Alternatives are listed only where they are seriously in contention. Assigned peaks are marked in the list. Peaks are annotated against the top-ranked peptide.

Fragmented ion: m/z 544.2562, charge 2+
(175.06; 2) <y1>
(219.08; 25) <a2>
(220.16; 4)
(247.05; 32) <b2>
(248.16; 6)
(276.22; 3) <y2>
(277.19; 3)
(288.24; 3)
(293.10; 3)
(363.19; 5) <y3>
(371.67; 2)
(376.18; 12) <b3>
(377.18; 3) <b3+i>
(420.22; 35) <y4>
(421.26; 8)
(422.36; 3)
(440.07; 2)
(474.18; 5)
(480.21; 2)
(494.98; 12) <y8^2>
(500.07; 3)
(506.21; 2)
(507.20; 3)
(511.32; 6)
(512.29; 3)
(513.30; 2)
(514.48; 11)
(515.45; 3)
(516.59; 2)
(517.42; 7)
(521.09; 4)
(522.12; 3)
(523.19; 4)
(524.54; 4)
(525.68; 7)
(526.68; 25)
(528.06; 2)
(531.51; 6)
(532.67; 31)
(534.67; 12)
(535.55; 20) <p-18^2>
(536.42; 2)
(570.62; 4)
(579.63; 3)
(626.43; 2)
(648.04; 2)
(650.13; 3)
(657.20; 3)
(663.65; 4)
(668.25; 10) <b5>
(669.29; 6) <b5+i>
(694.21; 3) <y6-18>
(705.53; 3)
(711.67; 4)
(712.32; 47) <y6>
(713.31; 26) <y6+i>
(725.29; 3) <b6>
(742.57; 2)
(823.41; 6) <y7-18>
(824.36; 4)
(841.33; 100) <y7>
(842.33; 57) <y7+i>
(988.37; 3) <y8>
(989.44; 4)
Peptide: VFEYEGSTR
Est. probability: 99%
Elemental formula: C48H70N12O17; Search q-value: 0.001; Protein: monodehydroascorbate reductase (NADH) (KIW84_070820, A0A9D4ZSE2); Location: 397-405; Species: Pisum sativum

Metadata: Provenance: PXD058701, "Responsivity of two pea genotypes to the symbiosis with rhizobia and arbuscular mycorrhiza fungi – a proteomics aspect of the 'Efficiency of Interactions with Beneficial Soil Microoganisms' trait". Taxonomy: Lathyrus oleraceus. The study compares root proteome responses of a highly symbiotically responsive pea genotype (k-8274) and a low-responsive genotype (k-3358) grown in non-sterile soil. Plants were left uninoculated, given mineral nitrogen, inoculated with rhizobia, or co-inoculated with rhizobia and arbuscular mycorrhizal fungi, and roots were harvested after four weeks. This deposit holds only a subset of runs (control and rhizobia plus AMF). Recorded for this sample: strain: k-8274 (cv. Vendevil, highly responsive); material: root; treatment: Rhizobium leguminosarum bv. viciae RCAM 1026 + arbuscular mycorrhizal fungi; time: 4 weeks growth; medium: non-sterile soil. Digested with trypsin. The instrument in this experiment was LTQ Orbitrap; ions were fragmented by CID. MS2 resolution: low (0.5 m/z tolerance).